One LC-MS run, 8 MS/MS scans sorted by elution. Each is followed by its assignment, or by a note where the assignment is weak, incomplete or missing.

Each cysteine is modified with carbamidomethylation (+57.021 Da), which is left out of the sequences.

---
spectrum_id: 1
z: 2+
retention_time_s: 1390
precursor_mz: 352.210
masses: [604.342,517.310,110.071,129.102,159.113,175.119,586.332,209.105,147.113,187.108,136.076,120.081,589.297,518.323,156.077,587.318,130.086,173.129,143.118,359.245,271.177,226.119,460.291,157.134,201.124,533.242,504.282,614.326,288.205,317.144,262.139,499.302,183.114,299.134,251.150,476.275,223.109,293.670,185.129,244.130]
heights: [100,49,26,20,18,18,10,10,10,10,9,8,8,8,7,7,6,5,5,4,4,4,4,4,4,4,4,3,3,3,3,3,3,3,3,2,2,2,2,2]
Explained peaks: internal AI-CO (157.134) | a2 (159.113) | y1 (175.119) | internal AI (185.129) | b2 (187.108) | b3-H2O (226.119) | b3 (244.130) | y2-NH3 (271.177) | y2 (288.205) | y6-H2O^2 (293.670) | internal SGTA (317.144) | y3 (359.245) | y4 (460.291) | y5-H2O (499.302) | y5 (517.310) | y6-H2O (586.332) | y6-NH3 (587.318) | y6 (604.342)
Sequence: VSGTAIR
How sure: 0.99

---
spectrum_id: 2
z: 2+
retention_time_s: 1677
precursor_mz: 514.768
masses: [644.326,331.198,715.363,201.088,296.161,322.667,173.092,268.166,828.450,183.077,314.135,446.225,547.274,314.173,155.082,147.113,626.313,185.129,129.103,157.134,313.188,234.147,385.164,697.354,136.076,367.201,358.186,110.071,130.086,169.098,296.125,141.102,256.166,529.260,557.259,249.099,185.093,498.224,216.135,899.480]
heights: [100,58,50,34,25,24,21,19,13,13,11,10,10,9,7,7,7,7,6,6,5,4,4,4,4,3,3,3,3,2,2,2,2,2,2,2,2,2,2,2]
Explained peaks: y1-H2O (129.103) | y1-NH3 (130.086) | internal AP-CO (141.102) | y1 (147.113) | internal AI-CO (157.134) | internal AP (169.098) | a2 (173.092) | b2-H2O (183.077) | internal PS (185.093) | internal AI (185.129) | b2 (201.088) | y2-H2O (216.135) | y2 (234.147) | internal AIA (256.166) | internal PTD-H2O (296.125) | b3-H2O (296.161) | y3-H2O (313.188) | internal PTD (314.135) | b3 (314.173) | y6^2 (322.667) | y3 (331.198) | y7^2 (358.186) | b4-H2O (367.201) | y4 (446.225) | internal PTDPS (498.224) | y5-H2O (529.260) | y5 (547.274) | y6-H2O (626.313) | y6 (644.326) | y7-H2O (697.354) | y7 (715.363) | y8 (828.450) | y9 (899.480)
Sequence: EAIAPTDPSK
How sure: 0.99

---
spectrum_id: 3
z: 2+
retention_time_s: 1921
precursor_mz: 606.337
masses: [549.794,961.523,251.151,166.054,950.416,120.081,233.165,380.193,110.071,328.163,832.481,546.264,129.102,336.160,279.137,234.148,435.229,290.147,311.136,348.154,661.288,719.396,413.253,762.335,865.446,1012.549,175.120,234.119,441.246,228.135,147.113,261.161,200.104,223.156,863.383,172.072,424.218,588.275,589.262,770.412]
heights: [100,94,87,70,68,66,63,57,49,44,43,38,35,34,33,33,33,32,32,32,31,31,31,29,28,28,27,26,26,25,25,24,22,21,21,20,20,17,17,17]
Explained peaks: H immonium (110.071) | y1-H2O (129.102) | y1 (147.113) | a2 (223.156) | y2 (234.148) | b2 (251.151) | b3 (380.193) | b8-H2O^2 (424.218) | y10^2 (549.794) | y7 (719.396) | y8 (832.481) | b8 (865.446) | y9 (961.523)
Sequence: IHEIATEAISK
How sure: 0.99

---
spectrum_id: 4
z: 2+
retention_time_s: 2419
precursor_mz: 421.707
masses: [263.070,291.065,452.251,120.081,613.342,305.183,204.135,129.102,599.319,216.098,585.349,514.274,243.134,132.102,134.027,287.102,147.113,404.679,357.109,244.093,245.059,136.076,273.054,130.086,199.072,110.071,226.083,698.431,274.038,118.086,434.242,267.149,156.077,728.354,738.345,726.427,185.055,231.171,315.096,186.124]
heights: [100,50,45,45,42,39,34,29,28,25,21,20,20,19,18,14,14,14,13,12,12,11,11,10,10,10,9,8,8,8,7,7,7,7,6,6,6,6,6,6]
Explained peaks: F immonium (120.081) | y1-H2O (129.102) | y1-NH3 (130.086) | y1 (147.113) | y2-H2O (186.124) | y2 (204.135) | a2 (216.098) | b2-H2O (226.083) | b2 (244.093) | y3 (305.183) | y4-H2O (434.242) | y4 (452.251) | y5 (599.319)
Sequence: NEFFTGK
How sure: 0.99

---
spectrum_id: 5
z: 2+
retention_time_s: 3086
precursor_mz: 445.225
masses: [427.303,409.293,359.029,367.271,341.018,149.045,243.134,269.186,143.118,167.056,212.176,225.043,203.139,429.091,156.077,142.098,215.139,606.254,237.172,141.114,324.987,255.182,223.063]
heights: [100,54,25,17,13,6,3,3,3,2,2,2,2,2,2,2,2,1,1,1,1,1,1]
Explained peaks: a2 (143.118) | y1 (156.077) | y5 (606.254)
Sequence: GILGYTEH
How sure: 0.45
Lower-ranked matches: other - 0.55

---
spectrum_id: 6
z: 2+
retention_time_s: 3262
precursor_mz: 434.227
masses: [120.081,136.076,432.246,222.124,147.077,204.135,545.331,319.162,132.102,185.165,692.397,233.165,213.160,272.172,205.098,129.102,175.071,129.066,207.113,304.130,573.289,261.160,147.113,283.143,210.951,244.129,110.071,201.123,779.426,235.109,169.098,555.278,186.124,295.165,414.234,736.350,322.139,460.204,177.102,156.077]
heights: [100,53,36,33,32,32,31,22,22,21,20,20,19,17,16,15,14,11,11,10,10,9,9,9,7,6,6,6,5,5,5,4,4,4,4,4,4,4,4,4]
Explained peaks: y1 (132.102) | Y immonium (136.076) | b2 (244.129) | y2 (295.165) | b4 (460.204) | b5-H2O (555.278) | b5 (573.289) | b6 (736.350)
Sequence: KDSELYL
How sure: 0.70
Lower-ranked matches: other - 0.30

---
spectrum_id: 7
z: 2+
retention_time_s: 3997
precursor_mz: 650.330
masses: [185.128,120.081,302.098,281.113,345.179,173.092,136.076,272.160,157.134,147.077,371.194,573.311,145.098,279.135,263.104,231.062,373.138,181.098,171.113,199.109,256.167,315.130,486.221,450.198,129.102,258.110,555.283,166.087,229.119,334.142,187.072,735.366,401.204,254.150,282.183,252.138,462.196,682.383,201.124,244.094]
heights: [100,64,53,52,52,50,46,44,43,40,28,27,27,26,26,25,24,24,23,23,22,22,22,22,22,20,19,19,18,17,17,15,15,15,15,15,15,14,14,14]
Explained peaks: a2 (145.098) | y2 (147.077) | b2 (173.092) | b3-H2O (254.150) | b3 (272.160) | internal PAL (282.183) | y4 (345.179) | internal ALEG (371.194) | b4 (401.204) | b7 (682.383)
Sequence: TAVEPALEGSPTAG
How sure: 0.70
Lower-ranked matches: other - 0.30

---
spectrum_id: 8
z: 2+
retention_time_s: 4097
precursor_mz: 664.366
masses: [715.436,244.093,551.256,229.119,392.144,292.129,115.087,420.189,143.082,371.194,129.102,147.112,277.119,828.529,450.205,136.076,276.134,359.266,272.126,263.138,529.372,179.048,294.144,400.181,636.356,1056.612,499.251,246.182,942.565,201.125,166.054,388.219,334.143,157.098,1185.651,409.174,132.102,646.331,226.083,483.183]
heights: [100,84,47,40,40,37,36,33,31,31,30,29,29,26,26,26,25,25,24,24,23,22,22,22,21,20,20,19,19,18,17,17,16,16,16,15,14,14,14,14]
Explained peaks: a2 (115.087) | y1-H2O (129.102) | b2 (143.082) | y1 (147.112) | internal GEG-H2O (226.083) | internal GEG (244.093) | y2 (246.182) | b3 (272.126) | y3 (359.266) | b5-NH3 (483.183) | y5 (529.372) | y7 (715.436) | y8 (828.529) | y9 (942.565) | y10 (1056.612) | y11 (1185.651)
Sequence: AAENNLGEGILVK
How sure: 0.99

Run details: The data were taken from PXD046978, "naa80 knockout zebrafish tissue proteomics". The biological source of the sample is Danio rerio. Conditions of this sample: material: gut; genotype: wild type. Proteins were proteolysed with trypsin. Acquisition: HCD on Orbitrap Exploris 480.